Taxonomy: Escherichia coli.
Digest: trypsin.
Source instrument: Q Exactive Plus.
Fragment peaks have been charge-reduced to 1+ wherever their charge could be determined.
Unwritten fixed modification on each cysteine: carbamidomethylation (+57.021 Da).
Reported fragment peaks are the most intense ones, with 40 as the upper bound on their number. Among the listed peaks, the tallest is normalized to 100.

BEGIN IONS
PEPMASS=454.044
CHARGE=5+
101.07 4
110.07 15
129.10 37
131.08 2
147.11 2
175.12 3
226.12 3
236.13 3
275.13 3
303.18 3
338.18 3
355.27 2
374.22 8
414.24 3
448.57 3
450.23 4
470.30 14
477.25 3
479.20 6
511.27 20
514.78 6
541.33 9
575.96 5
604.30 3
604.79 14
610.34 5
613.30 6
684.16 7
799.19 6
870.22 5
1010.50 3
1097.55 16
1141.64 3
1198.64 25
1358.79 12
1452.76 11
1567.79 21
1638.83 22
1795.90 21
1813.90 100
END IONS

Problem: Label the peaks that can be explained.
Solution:
  175.12 y1
  303.18 y3
  374.22 y4
  511.27 y5
  610.34 y6
  477.25 y9^2+
  1010.50 y10
  1097.55 y11
  613.30 y12^2+
  1452.76 y14
  1567.79 y15
  1638.83 y16
  575.96 y17^3+
  355.27 b3
  470.30 b4
  541.33 b5
  604.30 y12-H2O^2+
  604.79 y12-NH3^2+
  414.24 internal ADKV
  101.07 immonium Q
  110.07 immonium H

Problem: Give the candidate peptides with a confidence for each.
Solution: KLIDASADKVQSGSQQVHAAGR
Conf.: 99%

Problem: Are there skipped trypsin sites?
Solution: Missed after K1 and K9; count 2.

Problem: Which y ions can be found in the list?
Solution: y1, y3, y4, y5, y6, y9, y10, y11, y12, y14, y15, y16 and y17.